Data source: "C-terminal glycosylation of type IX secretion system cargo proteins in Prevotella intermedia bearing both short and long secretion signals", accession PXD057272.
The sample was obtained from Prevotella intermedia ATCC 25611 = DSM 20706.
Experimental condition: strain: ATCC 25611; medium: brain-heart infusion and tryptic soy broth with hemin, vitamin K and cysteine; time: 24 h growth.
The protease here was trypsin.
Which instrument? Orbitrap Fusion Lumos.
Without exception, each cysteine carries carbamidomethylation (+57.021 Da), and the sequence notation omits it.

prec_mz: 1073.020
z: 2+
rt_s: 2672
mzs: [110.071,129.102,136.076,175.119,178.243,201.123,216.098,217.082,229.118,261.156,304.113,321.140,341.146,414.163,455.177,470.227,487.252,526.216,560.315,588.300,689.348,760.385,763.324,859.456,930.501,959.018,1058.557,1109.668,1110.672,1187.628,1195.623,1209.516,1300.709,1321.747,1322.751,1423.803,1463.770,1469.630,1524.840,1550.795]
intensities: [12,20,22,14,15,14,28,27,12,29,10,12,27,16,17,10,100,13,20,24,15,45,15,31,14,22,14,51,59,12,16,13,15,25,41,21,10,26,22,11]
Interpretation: TDSQYSYLNTLVATTPENK
P(correct): 99%
Mods: none
Elemental formula: C93H145N23O35
Calculated monoisotopic mass: 2144.0273 Da
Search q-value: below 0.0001
Precursor neutral mass: 2144.025 Da
Peak labels: {"487.252": "y4", "760.385": "y7", "859.456": "y8", "261.156": "y2", "216.098": "SQ internal", "341.146": "PEN internal", "217.082": "b2", "588.300": "y5", "136.076": "Y immonium", "129.102": "y1-H2O", "414.163": "b4-H2O", "689.348": "y6", "1300.709": "y12", "1187.628": "y11", "1550.795": "y14", "304.113": "b3", "1463.770": "y13", "470.227": "y4-NH3"}